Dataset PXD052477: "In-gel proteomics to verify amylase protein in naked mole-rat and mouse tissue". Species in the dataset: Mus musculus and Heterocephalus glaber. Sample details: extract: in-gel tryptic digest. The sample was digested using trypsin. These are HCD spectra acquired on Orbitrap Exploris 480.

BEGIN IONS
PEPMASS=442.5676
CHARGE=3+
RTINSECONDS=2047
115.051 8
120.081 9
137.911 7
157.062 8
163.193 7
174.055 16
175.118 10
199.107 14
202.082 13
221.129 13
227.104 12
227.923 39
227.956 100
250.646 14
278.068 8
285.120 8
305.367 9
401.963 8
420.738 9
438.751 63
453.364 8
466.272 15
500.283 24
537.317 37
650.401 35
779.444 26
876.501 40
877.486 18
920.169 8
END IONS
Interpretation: SNTFPELAYRK
Probability: 0.99
Mods: none; Molecular formula: C60H92N16O18; Share of listed intensity explained: 47%; Backbone bonds with an ion: 6 of 10; Protein match: Phenylalanine--tRNA ligase beta subunit (FARSB, G5BGY3); Location: 296-306; Species: Heterocephalus glaber; Neutral mass: 1324.681 Da
Matched peaks: 120.081 imm F; 199.107 int. PE-CO; 202.082 b2; 227.104 int. PE; 285.120 b3-H2O; 438.751 y7^2; 466.272 y3; 537.317 y4; 650.401 y5; 779.444 y6; 876.501 y7